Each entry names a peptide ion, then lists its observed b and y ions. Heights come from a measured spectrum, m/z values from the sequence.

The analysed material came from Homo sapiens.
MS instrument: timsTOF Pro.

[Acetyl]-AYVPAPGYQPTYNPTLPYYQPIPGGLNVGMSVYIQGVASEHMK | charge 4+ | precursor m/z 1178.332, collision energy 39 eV
376.187 777 b3
473.239 790 b4
544.277 659 b5
702.324 287 y6
861.414 600 b8
986.472 255 y9
1087.540 999 y21++
1192.609 424 y23++
1575.294 59 y29++
1623.820 85 y30++

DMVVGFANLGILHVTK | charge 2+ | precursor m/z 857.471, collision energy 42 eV
247.075 946 b2
346.143 999 b3
347.229 546 y3
445.212 546 b4
484.288 486 y4
502.233 586 b5
597.372 313 y5
710.456 646 y6
720.339 759 b7
767.477 506 y7
880.561 493 y8
947.466 346 b9
994.604 440 y9
1065.641 533 y10
1212.710 286 y11
1269.731 453 y12
1368.800 626 y13
1467.868 446 y14

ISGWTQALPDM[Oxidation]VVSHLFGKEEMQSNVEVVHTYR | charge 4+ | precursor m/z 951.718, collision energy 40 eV
444.224 654 b4
545.272 999 b5
576.289 86 y4
673.330 359 b6
675.357 633 y5
744.367 568 b7
857.452 719 b8
903.468 532 y7
1195.582 467 y20++
1203.612 704 y10
1462.711 65 y12
1474.208 446 y25++

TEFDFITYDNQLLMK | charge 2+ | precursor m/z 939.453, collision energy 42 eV
231.098 497 b2
278.153 383 y2
391.237 388 y3
493.193 999 b4
504.321 373 y4
640.261 234 b5
746.423 393 y6
753.345 288 b6
854.393 253 b7
861.450 408 y7
1024.513 428 y8
1125.561 278 y9
1238.645 522 y10
1246.526 139 b10
1385.713 348 y11

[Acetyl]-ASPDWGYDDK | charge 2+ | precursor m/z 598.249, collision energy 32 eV
262.140 220 y2
377.167 196 y3
413.167 200 b4
540.230 453 y4
597.251 966 y5
599.246 156 b5
656.267 105 b6
783.331 346 y6
898.358 999 y7
995.411 444 y8
1082.443 22 y9

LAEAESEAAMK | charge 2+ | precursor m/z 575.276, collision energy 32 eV
549.270 353 y5
636.302 378 y6
765.345 779 y7
836.382 999 y8
965.424 743 y9
1003.440 975 b10
1036.462 877 y10

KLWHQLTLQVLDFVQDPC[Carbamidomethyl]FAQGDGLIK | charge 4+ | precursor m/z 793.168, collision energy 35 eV
260.197 349 y2
430.302 590 y4
545.329 590 y5
574.832 550 b9++
602.351 637 y6
603.303 952 y11++
624.367 738 b10++
660.816 597 y12++
680.909 617 b11++
693.383 409 b5
724.846 999 y13++
730.409 778 y7
738.422 771 b12++
801.446 409 y8
806.467 537 b6
811.956 557 b13++
861.490 550 b14++
907.515 617 b7
925.520 623 b15++
948.515 550 y9
961.969 677 y17++
983.033 396 b16++
1020.599 342 b8
1111.575 979 b18++
1205.598 939 y11
1320.625 60 y12
1370.681 449 b23++

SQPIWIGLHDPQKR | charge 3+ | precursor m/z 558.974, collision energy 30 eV
216.098 137 b2
390.709 214 y6++
431.272 206 y3
447.251 198 y7++
475.762 363 y8++
528.325 999 y4
532.304 379 y9++
625.344 824 y10++
643.352 338 y5
681.886 292 y11++
730.412 285 y12++
780.411 960 y6
782.420 397 b7
893.495 104 y7
895.504 120 b8
950.517 665 y8
1063.601 414 y9
1249.680 128 y10